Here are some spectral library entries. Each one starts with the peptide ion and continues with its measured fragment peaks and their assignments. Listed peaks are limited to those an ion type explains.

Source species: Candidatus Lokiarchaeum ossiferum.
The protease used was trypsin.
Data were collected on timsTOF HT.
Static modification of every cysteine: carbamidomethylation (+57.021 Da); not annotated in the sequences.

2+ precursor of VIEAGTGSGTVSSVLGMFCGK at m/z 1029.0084
413.237, 64 [b4]
511.234, 57 [y4]
571.312, 44 [b6]
610.323, 20 [b7-H2O]
628.342, 19 [b7]
697.356, 20 [b8-H2O]
699.298, 93 [y6]
715.363, 40 [b8]
743.851, 17 [y15^2]
812.372, 24 [y7]
822.903, 21 [y17^2]
823.405, 25 [y17^2 iso1]
858.406, 27 [y18^2]
922.930, 22 [y19^2]
954.495, 37 [b11-H2O]
972.510, 20 [b11]
998.477, 49 [y9]
1020.011, 23 [parent-H2O^2]
1020.509, 43 [parent-NH3^2]
1021.005, 100 [parent-NH3^2 iso1]
1085.527, 26 [y10]
Confidence: near certain

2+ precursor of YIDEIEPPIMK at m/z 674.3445
249.155, 34 [a2]
277.155, 15 [b2]
392.181, 22 [b3]
493.231, 13 [a4]
521.224, 30 [b4]
585.345, 83 [y5]
606.318, 17 [a5]
634.315, 12 [b5]
696.383, 6 [y6-H2O]
714.386, 51 [y6]
763.346, 8 [b6]
827.464, 52 [y7]
956.517, 26 [y8]
1071.536, 100 [y9]
1184.627, 8 [y10]
Confidence: near certain

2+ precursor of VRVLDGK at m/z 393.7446
204.132, 6 [y2]
302.137, 3 [y3-NH3]
319.164, 3 [y3]
338.221, 5 [b3-NH3]
355.246, 4 [b3]
384.739, 10 [parent-H2O^2]
385.236, 7 [parent-NH3^2]
432.251, 4 [y4]
451.309, 3 [b4-NH3]
468.328, 4 [b4]
484.288, 4 [internal RVLD]
531.318, 6 [y5]
566.320, 4 [b5-NH3]
583.356, 100 [b5]
612.385, 6 [a6]
640.381, 33 [b6]
670.394, 4 [y6-NH3]
Confidence: very likely

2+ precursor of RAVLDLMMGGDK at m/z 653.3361
230.077, 23 [internal GGD]
361.115, 54 [internal MGGD]
376.181, 31 [y4]
507.224, 34 [y5]
537.312, 19 [b5-H2O]
555.325, 69 [b5]
638.270, 36 [y6]
644.823, 100 [parent-NH3^2]
668.401, 50 [b6]
799.453, 82 [b7]
930.491, 44 [b8]
987.517, 27 [b9]
1044.529, 17 [b10]
1159.552, 24 [b11]
Confidence: near certain